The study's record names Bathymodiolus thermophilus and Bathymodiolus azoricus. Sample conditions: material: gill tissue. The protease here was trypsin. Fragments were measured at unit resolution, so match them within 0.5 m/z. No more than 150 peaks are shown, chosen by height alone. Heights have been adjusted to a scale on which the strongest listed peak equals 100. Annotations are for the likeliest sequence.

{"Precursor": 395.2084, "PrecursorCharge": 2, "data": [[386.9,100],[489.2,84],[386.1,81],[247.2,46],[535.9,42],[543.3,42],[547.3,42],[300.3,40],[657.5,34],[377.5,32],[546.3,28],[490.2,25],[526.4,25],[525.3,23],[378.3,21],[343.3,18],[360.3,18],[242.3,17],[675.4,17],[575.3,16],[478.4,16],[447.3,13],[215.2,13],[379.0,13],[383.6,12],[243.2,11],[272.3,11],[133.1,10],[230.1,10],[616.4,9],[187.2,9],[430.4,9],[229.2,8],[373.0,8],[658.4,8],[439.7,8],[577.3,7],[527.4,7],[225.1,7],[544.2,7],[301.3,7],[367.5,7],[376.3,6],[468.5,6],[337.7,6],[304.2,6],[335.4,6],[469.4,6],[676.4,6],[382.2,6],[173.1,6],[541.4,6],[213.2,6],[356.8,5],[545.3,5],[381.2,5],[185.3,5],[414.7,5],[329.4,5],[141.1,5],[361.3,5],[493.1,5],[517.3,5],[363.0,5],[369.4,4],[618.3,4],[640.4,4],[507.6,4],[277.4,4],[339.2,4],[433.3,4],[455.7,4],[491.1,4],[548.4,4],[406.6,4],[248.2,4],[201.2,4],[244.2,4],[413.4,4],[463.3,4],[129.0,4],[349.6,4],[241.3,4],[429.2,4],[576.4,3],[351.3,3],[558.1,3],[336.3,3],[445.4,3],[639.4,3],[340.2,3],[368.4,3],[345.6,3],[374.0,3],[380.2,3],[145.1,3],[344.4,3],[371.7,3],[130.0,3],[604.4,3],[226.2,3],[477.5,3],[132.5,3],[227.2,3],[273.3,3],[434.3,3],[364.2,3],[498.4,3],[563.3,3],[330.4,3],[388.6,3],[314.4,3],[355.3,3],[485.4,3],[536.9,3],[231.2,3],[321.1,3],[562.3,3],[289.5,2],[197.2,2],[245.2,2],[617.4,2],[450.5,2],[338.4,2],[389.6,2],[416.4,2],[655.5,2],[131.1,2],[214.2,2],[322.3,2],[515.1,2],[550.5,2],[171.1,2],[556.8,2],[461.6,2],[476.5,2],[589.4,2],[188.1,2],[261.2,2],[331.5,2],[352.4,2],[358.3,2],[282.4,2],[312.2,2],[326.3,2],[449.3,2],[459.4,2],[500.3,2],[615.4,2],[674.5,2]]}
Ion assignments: 133.1 is y1 +N, 247.2 is y2 +N, 360.3 is y3 +L, 447.3 is y4 +S, 575.3 is y5 +Q, 215.2 is b2 +TI, 343.3 is b3 +Q, 430.4 is b4 +S, 543.3 is b5 +L, 657.5 is b6 +N, 229.2 is y2-18, 230.1 is y2-17, 197.2 is b2-18, 525.3 is b5-18, 526.4 is b5-17, 639.4 is b6-18, 187.2 is a2, 386.1 is precursor-18^2+, 361.3 is y3 iso1, 527.4 is b5-17 iso1, 544.2 is b5 iso1, 576.4 is y5 iso1, 658.4 is b6 iso1
Peptide candidates:
1) TIQSLNN (98%)
Elemental formula: C32H56N10O13
Share of listed intensity explained: 31%
Bonds covered: 5 of 6
Neutral mass: 788.402 Da